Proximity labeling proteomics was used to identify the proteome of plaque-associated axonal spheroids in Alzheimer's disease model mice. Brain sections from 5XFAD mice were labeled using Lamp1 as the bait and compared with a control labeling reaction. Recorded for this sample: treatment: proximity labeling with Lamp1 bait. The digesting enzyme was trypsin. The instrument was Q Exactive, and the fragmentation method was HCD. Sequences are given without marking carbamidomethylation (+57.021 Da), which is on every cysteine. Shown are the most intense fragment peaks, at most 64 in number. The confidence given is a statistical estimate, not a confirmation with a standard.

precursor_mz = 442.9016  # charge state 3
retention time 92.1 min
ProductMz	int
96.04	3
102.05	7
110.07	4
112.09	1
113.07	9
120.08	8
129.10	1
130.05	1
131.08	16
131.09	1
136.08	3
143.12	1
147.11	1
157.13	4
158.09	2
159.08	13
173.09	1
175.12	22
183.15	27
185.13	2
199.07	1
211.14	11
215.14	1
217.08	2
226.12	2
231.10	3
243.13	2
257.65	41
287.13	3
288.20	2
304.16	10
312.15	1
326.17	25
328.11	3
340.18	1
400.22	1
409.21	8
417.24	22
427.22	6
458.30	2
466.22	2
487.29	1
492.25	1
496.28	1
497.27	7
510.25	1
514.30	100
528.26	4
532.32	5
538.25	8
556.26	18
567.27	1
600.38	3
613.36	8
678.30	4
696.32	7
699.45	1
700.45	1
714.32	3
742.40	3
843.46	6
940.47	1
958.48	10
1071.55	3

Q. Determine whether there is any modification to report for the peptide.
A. None.

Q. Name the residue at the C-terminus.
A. R, arginine.

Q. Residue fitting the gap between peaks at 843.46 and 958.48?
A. gap=115.02; residue=aspartate (D); residue mass=115.03

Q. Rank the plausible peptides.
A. GTPLDTEVPLER
Certainty: 0.99
Lower-ranked matches: nothing close

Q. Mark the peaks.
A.
m/z 102.05: immonium E
m/z 112.09: immonium R-NH3
m/z 131.08: a2
m/z 158.09: y1-NH3
m/z 159.08: b2
m/z 175.12: y1
m/z 183.15: int. PL-CO
m/z 199.07: int. DT-H2O
m/z 211.14: int. PL
m/z 215.14: int. LE-CO
m/z 217.08: int. DT
m/z 231.10: int. TE
m/z 243.13: int. LE
m/z 257.65: y4++
m/z 287.13: y2-NH3
m/z 304.16: y2
m/z 326.17: int. PLD
m/z 340.18: int. PLE
m/z 400.22: y3-NH3
m/z 417.24: y3
m/z 427.22: int. TPLD
m/z 466.22: b5-H2O
m/z 496.28: y4-H2O
m/z 497.27: y4-NH3
m/z 514.30: y4
m/z 556.26: int. PLDTE
m/z 567.27: b6-H2O
m/z 613.36: y5
m/z 696.32: b7-H2O
m/z 742.40: y6
m/z 843.46: y7
m/z 940.47: y8-H2O
m/z 958.48: y8

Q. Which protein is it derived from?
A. Pyruvate carboxylase, mitochondrial (Pc, Q05920), residues 819 to 830; the same sequence is also encoded elsewhere (other genes: 1).

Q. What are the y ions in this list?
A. y1, y2, y3, y4, y5, y6, y7 and y8.

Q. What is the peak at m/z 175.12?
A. At m/z 175.12 the ion is y1, which denotes the last residue (R), charge 1+.